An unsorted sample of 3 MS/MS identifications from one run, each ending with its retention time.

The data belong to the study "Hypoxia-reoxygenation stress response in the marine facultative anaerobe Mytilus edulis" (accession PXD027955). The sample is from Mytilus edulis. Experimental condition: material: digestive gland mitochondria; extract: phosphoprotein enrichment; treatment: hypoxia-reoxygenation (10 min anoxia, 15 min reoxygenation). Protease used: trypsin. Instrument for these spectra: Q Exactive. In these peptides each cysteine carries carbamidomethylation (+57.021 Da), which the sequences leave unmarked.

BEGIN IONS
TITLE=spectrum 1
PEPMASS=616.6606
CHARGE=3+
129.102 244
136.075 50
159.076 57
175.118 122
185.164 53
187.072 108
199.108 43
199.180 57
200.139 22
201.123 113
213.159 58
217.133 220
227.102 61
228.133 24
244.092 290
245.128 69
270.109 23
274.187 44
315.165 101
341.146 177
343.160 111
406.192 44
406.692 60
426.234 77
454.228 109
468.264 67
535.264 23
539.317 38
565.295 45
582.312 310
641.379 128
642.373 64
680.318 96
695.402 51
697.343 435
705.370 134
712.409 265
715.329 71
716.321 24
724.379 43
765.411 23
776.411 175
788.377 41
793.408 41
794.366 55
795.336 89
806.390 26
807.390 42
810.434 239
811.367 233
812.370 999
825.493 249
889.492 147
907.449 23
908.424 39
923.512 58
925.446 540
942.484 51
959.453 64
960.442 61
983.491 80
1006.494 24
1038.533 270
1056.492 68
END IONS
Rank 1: DLKPENILLDDNGHVR
ID confidence: very strong
Fragment matches: {"175.118": "y1", "274.187": "y2", "468.264": "y4", "582.312": "y5", "812.370": "y7", "406.692": "y7(2+)", "925.446": "y8", "1038.533": "y9", "697.343": "b6", "810.434": "b7", "923.512": "b8", "794.366": "y7-H2O", "795.336": "y7-NH3", "907.449": "y8-H2O", "908.424": "y8-NH3", "454.228": "y8-H2O(2+)", "565.295": "b5-H2O", "680.318": "b6-NH3", "793.408": "b7-NH3", "201.123": "a2", "199.108": "int(PE-CO)", "200.139": "int(NI-CO)", "227.102": "int(PE)", "228.133": "int(NI)", "244.092": "int(EN)", "341.146": "int(PEN)"}
Recorded at 85.5 min

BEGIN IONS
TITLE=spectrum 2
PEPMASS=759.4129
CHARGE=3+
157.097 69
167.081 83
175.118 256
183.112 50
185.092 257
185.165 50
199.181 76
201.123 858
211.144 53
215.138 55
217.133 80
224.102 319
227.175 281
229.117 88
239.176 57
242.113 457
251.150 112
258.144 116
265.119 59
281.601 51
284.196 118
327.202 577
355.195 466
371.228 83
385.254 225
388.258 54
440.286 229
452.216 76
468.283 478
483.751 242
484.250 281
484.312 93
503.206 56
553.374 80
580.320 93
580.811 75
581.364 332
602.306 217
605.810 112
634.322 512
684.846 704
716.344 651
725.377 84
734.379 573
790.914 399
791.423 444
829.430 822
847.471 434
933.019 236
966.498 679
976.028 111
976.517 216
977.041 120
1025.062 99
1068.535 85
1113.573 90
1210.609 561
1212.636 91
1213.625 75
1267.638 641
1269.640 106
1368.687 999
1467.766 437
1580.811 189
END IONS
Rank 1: DLPSGLLLVTGPFHLNGCPLR
ID confidence: very strong
Fragment matches: {"175.118": "y1", "385.254": "y3", "602.306": "y5", "716.344": "y6", "829.430": "y7", "966.498": "y8", "483.751": "y8(2+)", "1113.573": "y9", "1210.609": "y10", "605.810": "y10(2+)", "1267.638": "y11", "634.322": "y11(2+)", "1368.687": "y12", "684.846": "y12(2+)", "1467.766": "y13", "734.379": "y13(2+)", "1580.811": "y14", "790.914": "y14(2+)", "847.471": "y15(2+)", "976.028": "y18(2+)", "229.117": "b2", "725.377": "y13-H2O(2+)", "452.216": "b5-H2O", "201.123": "a2", "157.097": "int(PS-CO)", "167.081": "int(PS-H2O)", "185.092": "int(PS)", "199.181": "int(LL-CO)", "211.144": "int(LP)", "224.102": "int(PSG-H2O)", "227.175": "int(LL)", "242.113": "int(PSG)", "251.150": "int(HL)", "258.144": "int(SGL)", "284.196": "int(GLL)", "355.195": "int(LPSG)", "371.228": "int(SGLL)", "468.283": "int(PSGLL)", "581.364": "int(PSGLLL)", "484.250": "y8(2+) iso1", "791.423": "y14(2+) iso1"}
Recorded at 143.9 min

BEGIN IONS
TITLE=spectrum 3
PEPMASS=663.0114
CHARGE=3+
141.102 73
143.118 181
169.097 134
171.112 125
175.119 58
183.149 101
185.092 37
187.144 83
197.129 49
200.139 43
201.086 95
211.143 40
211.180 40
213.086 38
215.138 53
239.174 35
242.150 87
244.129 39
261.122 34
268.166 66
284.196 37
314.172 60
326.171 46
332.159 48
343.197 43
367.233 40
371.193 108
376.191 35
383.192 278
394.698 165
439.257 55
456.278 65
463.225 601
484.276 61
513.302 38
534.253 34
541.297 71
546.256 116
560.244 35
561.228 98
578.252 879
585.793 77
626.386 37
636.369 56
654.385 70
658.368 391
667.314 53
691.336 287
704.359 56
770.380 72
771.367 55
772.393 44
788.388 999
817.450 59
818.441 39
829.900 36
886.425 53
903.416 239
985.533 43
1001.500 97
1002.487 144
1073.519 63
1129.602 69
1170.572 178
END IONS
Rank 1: GIAELGIYPAVDPLDSNSR
ID confidence: very strong
Fragment matches: {"175.119": "y1", "376.191": "y3", "463.225": "y4", "578.252": "y5", "691.336": "y6", "788.388": "y7", "394.698": "y7(2+)", "903.416": "y8", "1002.487": "y9", "1073.519": "y10", "1170.572": "y11", "585.793": "y11(2+)", "171.112": "b2", "242.150": "b3", "371.193": "b4", "484.276": "b5", "541.297": "b6", "654.385": "b7", "817.450": "b8", "985.533": "b10", "560.244": "y5-H2O", "561.228": "y5-NH3", "770.380": "y7-H2O", "771.367": "y7-NH3", "636.369": "b7-H2O", "143.118": "a2", "343.197": "a4", "456.278": "a5", "513.302": "a6", "626.386": "a7", "141.102": "int(PA-CO)", "169.097": "int(PA)", "183.149": "int(PL-CO)", "185.092": "int(DP-CO)", "201.086": "int(AE)", "211.143": "int(PL)", "213.086": "int(DP)", "261.122": "int(YP)", "268.166": "int(PAV)", "284.196": "int(LGI)", "314.172": "int(IAE)", "326.171": "int(DPL)", "332.159": "int(YPA)", "383.192": "int(PAVD)"}
Recorded at 126.5 min